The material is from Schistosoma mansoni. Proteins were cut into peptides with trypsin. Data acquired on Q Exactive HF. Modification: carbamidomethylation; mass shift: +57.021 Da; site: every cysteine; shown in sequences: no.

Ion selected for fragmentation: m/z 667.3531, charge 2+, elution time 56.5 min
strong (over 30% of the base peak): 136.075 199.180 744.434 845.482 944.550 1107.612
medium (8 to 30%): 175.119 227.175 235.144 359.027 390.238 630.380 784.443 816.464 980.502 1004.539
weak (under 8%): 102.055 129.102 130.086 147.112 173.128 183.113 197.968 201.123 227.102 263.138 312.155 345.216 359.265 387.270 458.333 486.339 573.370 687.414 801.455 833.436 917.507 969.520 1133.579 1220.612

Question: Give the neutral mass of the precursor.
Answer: The expression (m/z − 1.00728) × 2 evaluates to 1332.692 Da.

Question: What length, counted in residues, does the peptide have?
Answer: A total of 12 residues.

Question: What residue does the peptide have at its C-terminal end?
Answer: Lysine (K).

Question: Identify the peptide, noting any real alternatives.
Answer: LSESTWGDVLVK (99%)

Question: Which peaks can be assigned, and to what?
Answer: 102.06 = imm E, 129.10 = y1-H2O, 130.09 = y1-NH3, 147.11 = y1, 173.13 = a2, 183.11 = b2-H2O, 201.12 = b2, 312.16 = b3-H2O, 359.27 = y3, 458.33 = y4, 630.38 = y6, 816.46 = y7, 917.51 = y8, 1004.54 = y9, 1133.58 = y10, 1220.61 = y11
Further peaks fit a co-eluting peptide: LIYVTGNSVVIR (2+, m/z 667.39): 175.12 = y1, 227.18 = b2, 387.27 = y3, 390.24 = b3, 486.34 = y4, 573.37 = y5, 687.41 = y6, 744.43 = y7, 845.48 = y8, 944.55 = y9, 1107.61 = y10